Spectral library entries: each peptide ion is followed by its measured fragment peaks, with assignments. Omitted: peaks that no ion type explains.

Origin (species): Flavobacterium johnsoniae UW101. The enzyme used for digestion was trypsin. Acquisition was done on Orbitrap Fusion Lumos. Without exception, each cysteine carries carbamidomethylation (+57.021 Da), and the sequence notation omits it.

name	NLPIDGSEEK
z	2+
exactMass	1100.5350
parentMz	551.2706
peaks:
129.10	93 "y1-H2O"
147.11	76 "y1"
183.15	245 "int(LP-CO)"
200.14	984 "a2"
211.14	66 "int(LP)"
228.13	134 "b2"
276.15	66 "y2"
326.17	52 "int(PID)"
437.71	342 "y8++"
549.25	164 "y5"
664.28	430 "y6"
777.36	204 "y7"
856.40	87 "y8-H2O"
874.41	999 "y8"
P(correct): 0.99

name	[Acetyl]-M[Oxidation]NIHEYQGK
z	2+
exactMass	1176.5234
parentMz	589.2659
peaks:
110.07	291 "immonium H"
129.10	999 "y1-H2O"
147.11	283 "y1"
204.13	712 "y2"
286.08	961 "b2-H2O"
495.25	517 "y4"
580.26	892 "precursor-H2O++"
624.29	423 "y5"
665.27	385 "b5-H2O"
761.35	819 "y6"
828.33	517 "b6-H2O"
874.43	676 "y7"
P(correct): 0.99

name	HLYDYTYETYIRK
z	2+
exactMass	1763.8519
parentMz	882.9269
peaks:
223.15	999 "a2"
251.15	900 "b2"
396.20	335 "b3-H2O"
414.21	66 "b3"
529.24	98 "b4"
680.41	138 "y5"
809.45	66 "y6"
972.51	114 "y7"
1073.55	174 "y8"
1236.62	339 "y9"
1351.64	208 "y10"
1497.68	66 "y11-NH3"
1514.70	632 "y11"
1627.78	166 "y12"
P(correct): 0.99

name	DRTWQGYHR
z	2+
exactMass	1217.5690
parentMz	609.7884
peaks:
175.12	577 "y1"
255.11	128 "b2-NH3"
272.13	108 "b2"
295.15	87 "y2-NH3"
312.18	88 "y2"
356.15	81 "b3-NH3"
532.26	183 "y4"
543.76	114 "y8-NH3++"
552.27	999 "y8++"
600.78	186 "precursor-H2O++"
601.28	594 "precursor-NH3++"
660.32	136 "y5"
744.34	91 "b6"
846.39	169 "y6"
879.40	128 "a7"
907.40	161 "b7"
929.43	109 "y7-H2O"
947.44	223 "y7"
1016.46	198 "a8"
1044.46	336 "b8"
P(correct): 0.99

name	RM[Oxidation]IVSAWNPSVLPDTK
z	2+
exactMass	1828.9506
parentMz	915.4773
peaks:
147.11	123 "y1"
159.09	87 "immonium W"
167.08	102 "int(PS-H2O)"
185.09	113 "int(PS)"
213.09	213 "int(PD)"
230.15	201 "y2-H2O"
248.16	985 "y2"
301.13	93 "int(WN)"
314.13	249 "int(PDT)"
363.18	142 "y3"
442.23	153 "y4-H2O"
460.24	999 "y4"
487.75	84 "b8++"
573.32	276 "y5"
610.37	78 "b6-CH4SO"
674.36	204 "b6"
796.44	142 "b7-CH4SO"
856.47	94 "y8"
860.44	250 "b7"
883.48	159 "precursor-CH4SO++"
883.98	199 "precursor-CH4SO++ isotope"
910.48	464 "b8-CH4SO"
974.48	483 "b8"
1094.57	141 "b10-CH4SO"
1193.64	324 "b11-CH4SO"
1229.63	154 "a11"
1257.63	151 "b11"
1306.72	428 "b12-CH4SO"
1342.72	121 "a12"
1370.71	82 "b12"
1518.79	184 "b14-CH4SO"
P(correct): 0.99